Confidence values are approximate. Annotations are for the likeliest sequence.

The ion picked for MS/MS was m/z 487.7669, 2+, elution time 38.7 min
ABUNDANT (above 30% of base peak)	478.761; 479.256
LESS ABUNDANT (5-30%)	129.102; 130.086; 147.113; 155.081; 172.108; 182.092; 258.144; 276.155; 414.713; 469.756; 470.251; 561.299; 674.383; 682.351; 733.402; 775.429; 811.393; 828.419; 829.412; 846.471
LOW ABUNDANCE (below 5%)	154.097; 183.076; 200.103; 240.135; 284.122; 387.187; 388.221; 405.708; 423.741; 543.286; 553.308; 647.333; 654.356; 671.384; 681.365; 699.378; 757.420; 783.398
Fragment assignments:
147.113,y1 +K
276.155,y2 +E
561.299,y4 +RE
674.383,y5 +L
775.429,y6 +T
388.221,y6++
846.471,y7 +A
423.741,y7++
200.103,b2 +QA
699.378,b6
828.419,b7 +E
414.713,b7++
129.102,y1-H2O
130.086,y1-NH3
258.144,y2-H2O
387.187,y3-H2O
543.286,y4-H2O
757.420,y6-H2O
182.092,b2-H2O
183.076,b2-NH3
284.122,b3-NH3
553.308,b5-NH3
681.365,b6-H2O
682.351,b6-NH3
811.393,b7-NH3
405.708,b7-H2O++
172.108,a2
671.384,a6
478.761,p-H2O++
479.256,p-NH3++
Top candidate: QATLREEK (0.99)
Modifications: none | Bonds covered: 6 of 7 | Measured neutral mass: 973.519 Da | Residues whose order the peaks leave open: R5-E6

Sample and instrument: The sample was taken from Homo sapiens. Ions fragmented via HCD.